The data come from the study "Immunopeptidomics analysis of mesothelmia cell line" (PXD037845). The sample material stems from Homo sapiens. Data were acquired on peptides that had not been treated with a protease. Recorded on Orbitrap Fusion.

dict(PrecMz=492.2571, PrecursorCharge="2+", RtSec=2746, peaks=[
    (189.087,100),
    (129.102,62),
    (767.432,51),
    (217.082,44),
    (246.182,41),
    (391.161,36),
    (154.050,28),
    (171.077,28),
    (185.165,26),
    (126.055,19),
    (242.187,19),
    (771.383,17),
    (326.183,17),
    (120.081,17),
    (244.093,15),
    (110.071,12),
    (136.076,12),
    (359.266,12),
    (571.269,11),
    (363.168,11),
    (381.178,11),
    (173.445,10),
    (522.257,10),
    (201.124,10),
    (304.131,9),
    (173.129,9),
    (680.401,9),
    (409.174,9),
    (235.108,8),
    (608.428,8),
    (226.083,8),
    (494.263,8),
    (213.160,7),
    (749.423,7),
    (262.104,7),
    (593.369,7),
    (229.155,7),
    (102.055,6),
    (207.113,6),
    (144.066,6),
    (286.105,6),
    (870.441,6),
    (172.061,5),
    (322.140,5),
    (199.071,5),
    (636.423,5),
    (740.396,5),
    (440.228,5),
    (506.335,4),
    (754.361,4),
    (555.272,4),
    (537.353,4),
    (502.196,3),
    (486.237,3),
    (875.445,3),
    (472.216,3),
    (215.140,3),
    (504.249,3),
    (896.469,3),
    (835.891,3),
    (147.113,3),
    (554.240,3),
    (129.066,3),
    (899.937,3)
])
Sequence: SESSSFLKV
Match probability: 99%
Modified residues: none; Molecular formula: C43H70N10O16; Mass error: +2.6 ppm; Intensity explained: 44%; Backbone bonds with an ion: 7 of 8; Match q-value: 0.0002; Protein match: Kinesin-like protein KIF26B (KIF26B, Q2KJY2); Position in protein: 466-474; Neutral mass: 982.500 Da; Order not shown by the fragments: K8-V9
Ion assignments: 102.055 imm E | 120.081 imm F | 189.087 a(2) | 199.071 b(2)-H2O | 217.082 b(2) | 229.155 y(2)-NH3 | 244.093 internal-SSS-H2O | 246.182 y(2) | 262.104 internal-SSS | 286.105 b(3)-H2O | 304.131 internal-SSF-H2O | 322.140 internal-SSF | 359.266 y(3) | 409.174 internal-SSSF | 440.228 y(8)-NH3^2+ | 506.335 y(4) | 593.369 y(5) | 680.401 y(6) | 749.423 y(7)-H2O | 767.432 y(7) | 896.469 y(8)